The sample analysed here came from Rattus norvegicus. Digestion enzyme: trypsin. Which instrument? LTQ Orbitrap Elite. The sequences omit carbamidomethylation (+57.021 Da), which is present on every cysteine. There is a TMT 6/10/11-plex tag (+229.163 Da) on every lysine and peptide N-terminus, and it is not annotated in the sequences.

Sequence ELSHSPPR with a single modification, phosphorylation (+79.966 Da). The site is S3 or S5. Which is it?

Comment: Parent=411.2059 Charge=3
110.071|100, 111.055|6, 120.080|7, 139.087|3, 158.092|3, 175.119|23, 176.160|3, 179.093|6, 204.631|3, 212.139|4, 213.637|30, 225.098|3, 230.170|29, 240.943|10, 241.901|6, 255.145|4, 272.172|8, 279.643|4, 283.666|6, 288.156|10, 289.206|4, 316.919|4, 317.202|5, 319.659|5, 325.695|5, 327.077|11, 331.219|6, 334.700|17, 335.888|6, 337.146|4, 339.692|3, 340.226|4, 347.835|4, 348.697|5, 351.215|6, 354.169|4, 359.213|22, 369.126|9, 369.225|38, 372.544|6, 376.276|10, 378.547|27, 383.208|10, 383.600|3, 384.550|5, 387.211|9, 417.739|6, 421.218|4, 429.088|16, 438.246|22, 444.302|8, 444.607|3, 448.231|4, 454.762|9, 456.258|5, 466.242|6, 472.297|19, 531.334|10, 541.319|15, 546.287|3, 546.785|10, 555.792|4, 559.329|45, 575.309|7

y5^2+ at 337.146, b4^2+ at 348.697 and b3 at 559.329 will fit S5 but will not fit S3. Result: site S5, ELSHS[+79.9663]PPR.

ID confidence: 99%
Ion assignments:
imm(H)	110.071
y1-NH3	158.092
y1	175.119
y5^3+	225.098
tag ion	230.170
y2-NH3	255.145
y2	272.172
y5-H3PO4^2+	288.156
a1	331.219
y5^2+	337.146
b4-H2O^2+	339.692
b4^2+	348.697
y3-H2O	351.215
b1	359.213
y3	369.225
parent-H3PO4^3+	378.547
b5-H3PO4^2+	383.208
y4-H3PO4	438.246
a2	444.302
b2	472.297
a3	531.334
b3-H2O	541.319
b3	559.329
y5-H3PO4	575.309